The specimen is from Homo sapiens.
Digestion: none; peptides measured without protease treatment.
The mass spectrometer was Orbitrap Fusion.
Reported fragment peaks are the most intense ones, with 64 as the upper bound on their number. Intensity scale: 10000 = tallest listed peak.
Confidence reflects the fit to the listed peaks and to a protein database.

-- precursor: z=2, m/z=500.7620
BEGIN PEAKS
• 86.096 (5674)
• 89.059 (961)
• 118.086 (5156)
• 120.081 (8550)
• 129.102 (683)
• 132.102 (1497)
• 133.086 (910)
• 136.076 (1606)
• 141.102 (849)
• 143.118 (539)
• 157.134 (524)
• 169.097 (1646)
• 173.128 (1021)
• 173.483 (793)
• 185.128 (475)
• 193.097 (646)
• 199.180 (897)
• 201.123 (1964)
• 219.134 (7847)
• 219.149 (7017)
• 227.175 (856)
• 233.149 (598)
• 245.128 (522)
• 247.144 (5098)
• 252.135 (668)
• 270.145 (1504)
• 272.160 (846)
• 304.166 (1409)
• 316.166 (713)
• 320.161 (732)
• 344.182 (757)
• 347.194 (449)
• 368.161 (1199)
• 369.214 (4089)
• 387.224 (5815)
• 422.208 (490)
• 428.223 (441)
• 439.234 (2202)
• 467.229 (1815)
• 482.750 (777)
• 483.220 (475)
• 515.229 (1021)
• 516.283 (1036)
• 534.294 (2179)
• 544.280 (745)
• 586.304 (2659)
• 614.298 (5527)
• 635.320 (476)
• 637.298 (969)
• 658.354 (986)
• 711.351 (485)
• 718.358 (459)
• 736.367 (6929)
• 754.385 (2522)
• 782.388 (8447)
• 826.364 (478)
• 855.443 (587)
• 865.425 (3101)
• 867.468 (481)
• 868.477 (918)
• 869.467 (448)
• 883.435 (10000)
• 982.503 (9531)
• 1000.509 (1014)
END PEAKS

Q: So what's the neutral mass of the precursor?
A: Take the m/z, subtract 1.00728, multiply what remains by 2, and you get 999.509 Da.

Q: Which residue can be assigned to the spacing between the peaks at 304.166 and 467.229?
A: The spacing of 163.063 matches tyrosine (Y), whose residue mass is 163.063.

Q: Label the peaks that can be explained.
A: 118.086 = y1+, 120.081 = F immonium, 136.076 = Y immonium, 141.102 = int. PA-CO, 169.097 = int. PA, 201.123 = y2-H2O+, 219.134 = y2+, 219.149 = a2+, 245.128 = int. FP, 247.144 = b2+, 252.135 = int. PAT-H2O, 270.145 = int. PAT, 272.160 = y3-H2O+, 304.166 = b3+, 316.166 = int. FPA, 320.161 = int. VGY, 368.161 = int. GYF, 369.214 = y4-H2O+, 387.224 = y4+, 439.234 = a4+, 467.229 = b4+, 516.283 = y5-H2O+, 534.294 = y5+, 586.304 = a5+, 614.298 = b5+, 711.351 = b6+, 736.367 = y7-H2O+, 782.388 = b7+, 855.443 = a8+, 865.425 = b8-H2O+, 883.435 = b8+, 1000.509 = precursor+

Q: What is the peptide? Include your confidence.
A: FVGYFPATV (prob. 99%)

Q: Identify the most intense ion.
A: Assignment for m/z 883.435: b8+, i.e. the first 8 residues (FVGYFPAT), charge 1+.

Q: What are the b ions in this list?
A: b2, b3, b4, b5, b6, b7 and b8.